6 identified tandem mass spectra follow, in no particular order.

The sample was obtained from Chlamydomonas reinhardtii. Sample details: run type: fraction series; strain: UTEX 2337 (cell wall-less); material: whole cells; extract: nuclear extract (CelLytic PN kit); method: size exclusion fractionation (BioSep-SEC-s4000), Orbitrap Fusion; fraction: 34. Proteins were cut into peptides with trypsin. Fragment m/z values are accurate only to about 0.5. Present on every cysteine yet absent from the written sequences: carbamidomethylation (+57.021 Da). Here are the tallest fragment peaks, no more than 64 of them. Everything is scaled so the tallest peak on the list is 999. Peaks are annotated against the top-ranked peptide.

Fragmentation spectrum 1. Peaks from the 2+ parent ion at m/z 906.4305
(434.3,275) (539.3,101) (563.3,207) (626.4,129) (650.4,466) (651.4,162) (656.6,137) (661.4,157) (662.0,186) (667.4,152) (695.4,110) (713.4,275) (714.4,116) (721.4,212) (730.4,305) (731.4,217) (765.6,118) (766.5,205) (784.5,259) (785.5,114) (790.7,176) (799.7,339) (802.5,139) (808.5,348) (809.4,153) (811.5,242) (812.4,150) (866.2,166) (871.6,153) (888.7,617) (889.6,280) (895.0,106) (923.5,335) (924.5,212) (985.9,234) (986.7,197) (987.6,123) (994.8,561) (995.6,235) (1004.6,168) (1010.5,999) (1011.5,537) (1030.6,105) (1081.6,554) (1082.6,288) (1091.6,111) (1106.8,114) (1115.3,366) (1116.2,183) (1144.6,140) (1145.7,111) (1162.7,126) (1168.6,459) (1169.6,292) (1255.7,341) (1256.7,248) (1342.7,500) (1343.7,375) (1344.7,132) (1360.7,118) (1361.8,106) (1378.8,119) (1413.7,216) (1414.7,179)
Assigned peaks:
- y4+, 434.3
- y5+, 563.3
- y6+, 650.4
- y7+, 721.4
- y8+, 808.5
- y9+, 923.5
- y10+, 1010.5
- y11+, 1081.6
- y12+, 1168.6
- y13+, 1255.7
- y14+, 1342.7
- y15+, 1413.7
- y17++, 799.7
- b9+, 802.5
- b11+, 1004.6
- b12+, 1091.6
- b13+, 1162.7
- b15+, 1378.8
- b6-H2O+, 539.3
- b7-H2O+, 626.4
- b8-H2O+, 713.4
- b9-H2O+, 784.5
- b10-H2O+, 871.6
- b13-H2O+, 1144.6
- b15-H2O+, 1360.7
- y6+ isotope, 651.4
- b8-H2O+ isotope, 714.4
- b9-H2O+ isotope, 785.5
- y8+ isotope, 809.4
- y9+ isotope, 924.5
- y10+ isotope, 1011.5
- y11+ isotope, 1082.6
- b13-H2O+ isotope, 1145.7
- y12+ isotope, 1169.6
- y13+ isotope, 1256.7
- y14+ isotope, 1343.7
- b15-H2O+ isotope, 1361.8
- y15+ isotope, 1414.7
Candidates: {"TLLAASSSASDSASETASR": 0.99}
Calculated mass: 1810.8545 Da | Share of listed intensity explained: 64% | Bond coverage: 13 of 18 | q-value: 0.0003

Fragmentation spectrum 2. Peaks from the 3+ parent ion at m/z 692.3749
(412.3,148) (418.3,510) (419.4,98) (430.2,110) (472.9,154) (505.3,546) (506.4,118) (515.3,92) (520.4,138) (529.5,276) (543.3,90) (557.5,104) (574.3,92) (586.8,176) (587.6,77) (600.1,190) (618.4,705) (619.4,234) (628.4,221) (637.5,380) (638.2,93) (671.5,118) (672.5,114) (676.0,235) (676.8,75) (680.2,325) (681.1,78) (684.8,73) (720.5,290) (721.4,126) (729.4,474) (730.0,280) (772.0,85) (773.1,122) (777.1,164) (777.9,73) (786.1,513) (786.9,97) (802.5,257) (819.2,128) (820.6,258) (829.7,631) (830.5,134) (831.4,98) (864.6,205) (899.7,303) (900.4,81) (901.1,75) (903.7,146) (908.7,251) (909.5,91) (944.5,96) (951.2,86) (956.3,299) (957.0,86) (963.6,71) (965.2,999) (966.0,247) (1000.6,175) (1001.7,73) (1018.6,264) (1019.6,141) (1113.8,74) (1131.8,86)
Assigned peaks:
- y4+, 418.3
- y5+, 505.3
- y6+, 618.4
- y8+, 802.5
- y9+, 903.7
- y10+, 1018.6
- y11+, 1131.8
- b6+, 574.3
- b9+, 944.5
- b9++, 472.9
- b10++, 529.5
- b11++, 586.8
- b12++, 637.5
- b14++, 729.4
- b15++, 786.1
- b16++, 829.7
- b18++, 908.7
- b19++, 965.2
- y11-H2O+, 1113.8
- b10-H2O++, 520.4
- b13-H2O++, 684.8
- b14-H2O++, 720.5
- b15-H2O++, 777.1
- b16-H2O++, 820.6
- b18-H2O++, 899.7
- y4+ isotope, 419.4
- y5+ isotope, 506.4
- y6+ isotope, 619.4
- y10+ isotope, 1019.6
Candidates: {"TKDTGAQELLDTLALSSAIK": 0.99}
Calculated mass: 2074.1158 Da | Share of listed intensity explained: 64% | Bond coverage: 10 of 19 | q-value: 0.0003

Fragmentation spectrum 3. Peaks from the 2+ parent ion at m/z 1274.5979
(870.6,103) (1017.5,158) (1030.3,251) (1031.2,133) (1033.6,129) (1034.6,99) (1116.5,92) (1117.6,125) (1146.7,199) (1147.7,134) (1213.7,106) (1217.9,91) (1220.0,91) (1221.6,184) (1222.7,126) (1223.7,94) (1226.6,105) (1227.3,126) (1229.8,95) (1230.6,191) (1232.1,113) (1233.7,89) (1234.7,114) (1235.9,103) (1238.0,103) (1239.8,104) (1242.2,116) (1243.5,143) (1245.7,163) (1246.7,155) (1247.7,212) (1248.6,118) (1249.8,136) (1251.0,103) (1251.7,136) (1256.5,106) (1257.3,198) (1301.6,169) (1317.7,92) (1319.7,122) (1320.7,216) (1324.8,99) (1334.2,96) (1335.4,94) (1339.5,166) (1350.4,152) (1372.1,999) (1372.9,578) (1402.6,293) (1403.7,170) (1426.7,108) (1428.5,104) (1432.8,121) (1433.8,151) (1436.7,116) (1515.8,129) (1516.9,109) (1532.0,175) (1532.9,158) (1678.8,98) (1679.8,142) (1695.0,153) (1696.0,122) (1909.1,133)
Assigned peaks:
- y9+, 1017.5
- y10+, 1116.5
- y12+, 1301.6
- y13+, 1402.6
- y14+, 1515.8
- y15+, 1678.8
- b9+, 870.6
- b10+, 1033.6
- b11+, 1146.7
- b12+, 1247.7
- b14+, 1432.8
- b15+, 1532.0
- b16+, 1695.0
- y11-H2O+, 1226.6
- b12-H2O+, 1229.8
- b10+ isotope, 1034.6
- b11+ isotope, 1147.7
- b12+ isotope, 1248.6
- y13+ isotope, 1403.7
- y14+ isotope, 1516.9
- b15+ isotope, 1532.9
- b16+ isotope, 1696.0
Candidates: {"FLALDPAAAYITGQVYNVDGGM(ox)VM(ox)": 0.90}
Calculated mass: 2547.2025 Da | Share of listed intensity explained: 32% | Bond coverage: 7 of 23 | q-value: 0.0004

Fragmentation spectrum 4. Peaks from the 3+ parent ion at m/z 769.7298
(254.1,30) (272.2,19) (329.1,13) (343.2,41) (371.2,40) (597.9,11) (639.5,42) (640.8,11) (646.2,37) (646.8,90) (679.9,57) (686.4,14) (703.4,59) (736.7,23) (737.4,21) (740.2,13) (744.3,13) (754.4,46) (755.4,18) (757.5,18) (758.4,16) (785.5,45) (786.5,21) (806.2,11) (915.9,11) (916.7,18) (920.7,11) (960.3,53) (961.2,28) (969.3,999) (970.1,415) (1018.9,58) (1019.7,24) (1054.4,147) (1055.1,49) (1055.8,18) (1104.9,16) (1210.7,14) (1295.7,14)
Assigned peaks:
- y17++, 969.3
- y18++, 1018.9
- y19++, 1054.4
- y19+++, 703.4
- b3-H2O+, 254.1
- a4+, 343.2
Candidates: {"VTAVPTQFHFHSTSEHLLAGK": 0.90}
Calculated mass: 2306.1808 Da | Share of listed intensity explained: 52% | Bond coverage: 3 of 20 | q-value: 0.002

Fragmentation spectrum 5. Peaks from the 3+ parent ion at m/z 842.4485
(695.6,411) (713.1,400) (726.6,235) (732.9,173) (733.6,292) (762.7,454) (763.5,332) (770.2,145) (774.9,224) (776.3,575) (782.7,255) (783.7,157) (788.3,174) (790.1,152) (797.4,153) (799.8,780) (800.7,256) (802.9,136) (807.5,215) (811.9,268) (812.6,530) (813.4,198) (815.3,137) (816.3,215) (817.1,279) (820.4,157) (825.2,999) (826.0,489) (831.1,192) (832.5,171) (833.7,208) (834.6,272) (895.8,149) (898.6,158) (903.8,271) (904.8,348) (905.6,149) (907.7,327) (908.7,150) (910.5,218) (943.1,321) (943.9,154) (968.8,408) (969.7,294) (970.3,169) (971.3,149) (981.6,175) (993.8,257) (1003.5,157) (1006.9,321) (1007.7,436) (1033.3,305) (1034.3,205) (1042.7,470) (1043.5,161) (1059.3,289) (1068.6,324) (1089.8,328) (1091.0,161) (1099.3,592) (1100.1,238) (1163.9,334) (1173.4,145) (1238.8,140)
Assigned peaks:
- y15++, 762.7
- y16++, 811.9
- y19++, 968.8
- y20++, 1033.3
- y21++, 1089.8
- b7+, 832.5
- b15++, 812.6
- b13++ or y14++, 713.1
Candidates: {"FAELEELAVVPILQAGKAEDPSAK": 0.90}
Calculated mass: 2524.3425 Da | Share of listed intensity explained: 16% | Bond coverage: 7 of 23 | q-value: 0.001

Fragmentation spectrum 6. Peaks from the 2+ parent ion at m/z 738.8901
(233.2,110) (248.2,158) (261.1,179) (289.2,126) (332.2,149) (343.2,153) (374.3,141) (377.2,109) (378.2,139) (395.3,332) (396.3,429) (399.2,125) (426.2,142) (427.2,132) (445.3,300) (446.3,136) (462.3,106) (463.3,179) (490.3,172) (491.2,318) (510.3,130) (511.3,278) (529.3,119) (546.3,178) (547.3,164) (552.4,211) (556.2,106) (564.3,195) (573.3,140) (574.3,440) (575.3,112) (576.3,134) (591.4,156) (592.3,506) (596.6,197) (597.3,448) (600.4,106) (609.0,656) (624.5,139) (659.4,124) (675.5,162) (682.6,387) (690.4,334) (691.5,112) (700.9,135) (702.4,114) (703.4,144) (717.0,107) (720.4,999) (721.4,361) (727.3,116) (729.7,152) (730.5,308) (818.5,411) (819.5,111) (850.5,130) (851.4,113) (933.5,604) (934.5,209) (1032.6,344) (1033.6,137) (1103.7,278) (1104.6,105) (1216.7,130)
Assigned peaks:
- y2+, 289.2
- y5+, 576.3
- y6+, 690.4
- y7+, 818.5
- y8+, 933.5
- y9+, 1032.6
- y10+, 1103.7
- y10++, 552.4
- y11+, 1216.7
- y11++, 609.0
- y12++, 682.6
- b2+, 261.1
- b3+, 374.3
- b4+, 445.3
- b6+, 659.4
- a2+, 233.2
- y6+ isotope, 691.5
- y7+ isotope, 819.5
- y8+ isotope, 934.5
- y9+ isotope, 1033.6
- y10+ isotope, 1104.6
Candidates: {"IFLAVDKNTGENR": 0.99}
Calculated mass: 1475.7732 Da | Share of listed intensity explained: 36% | Bond coverage: 9 of 12 | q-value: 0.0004